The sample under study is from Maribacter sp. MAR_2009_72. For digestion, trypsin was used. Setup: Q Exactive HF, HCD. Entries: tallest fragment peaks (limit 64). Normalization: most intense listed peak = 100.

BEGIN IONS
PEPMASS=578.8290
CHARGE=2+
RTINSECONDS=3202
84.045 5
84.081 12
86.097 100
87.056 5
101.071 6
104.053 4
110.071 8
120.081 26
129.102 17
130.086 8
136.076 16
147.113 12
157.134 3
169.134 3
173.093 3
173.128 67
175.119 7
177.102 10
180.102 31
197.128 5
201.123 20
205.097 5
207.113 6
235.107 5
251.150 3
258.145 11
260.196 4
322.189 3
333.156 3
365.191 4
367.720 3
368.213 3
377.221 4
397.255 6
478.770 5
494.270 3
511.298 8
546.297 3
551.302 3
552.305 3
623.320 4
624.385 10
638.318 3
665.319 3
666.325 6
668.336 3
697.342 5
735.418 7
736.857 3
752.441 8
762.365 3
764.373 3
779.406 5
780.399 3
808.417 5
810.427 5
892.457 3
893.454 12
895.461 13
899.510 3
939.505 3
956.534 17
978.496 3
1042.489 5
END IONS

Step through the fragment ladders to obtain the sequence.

Charge 2+ and m/z 578.8290 put the neutral mass of the precursor at 1155.643 Da.

Take water plus a proton (19.018) as the start and read the y series from the C-terminus:
y1 147.113: +128.095 = K
y2 260.196: +113.083 = L/I
y3 397.255: +137.059 = H
y4 511.298: +114.043 = N
y5 624.385: +113.087 = L/I
y6 752.441: +128.056 = Q
y7 899.510: +147.069 = F
y8 956.534: +57.024 = G
From the final y ion to the full peptide (MH+): 200.12 = perhaps L/I + S, or T + V (order unknown)

From a start of one proton (1.007), the b ions read from the N-terminal end:
b2 201.123: +200.116 = perhaps L/I + S, or T + V (order unknown)
b3 258.145: +57.022 = G

So far the sequence reads <200.116>GFQLNHLK, with masses in place of the unread parts. L = Leu or Ile.

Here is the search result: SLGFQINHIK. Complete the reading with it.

SL accounts for the 200.116 gap (calc. 200.116).
The peptide's calculated mass is 1155.640 Da.

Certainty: confident
Marked peaks: y1 at 147.113 | y2 at 260.196 | y3 at 397.255 | y4 at 511.298 | y5 at 624.385 | y6 at 752.441 | y7 at 899.510 | y8 at 956.534 | y8²⁺ at 478.770 | b2 at 201.123 | b3 at 258.145 | y1-H2O at 129.102 | y1-NH3 at 130.086 | y4-NH3 at 494.270 | y6-NH3 at 735.418 | y6-NH3²⁺ at 368.213 | y8-NH3 at 939.505 | a2 at 173.128 | GF-CO internal at 177.102 | GF internal at 205.097 | HI internal at 251.150 | GFQ internal at 333.156 | INH internal at 365.191 | immonium Q-NH3 at 84.045 | immonium K-NH3 at 84.081 | immonium L/I at 86.097 | immonium N at 87.056 | immonium Q at 101.071 | immonium H at 110.071 | immonium F at 120.081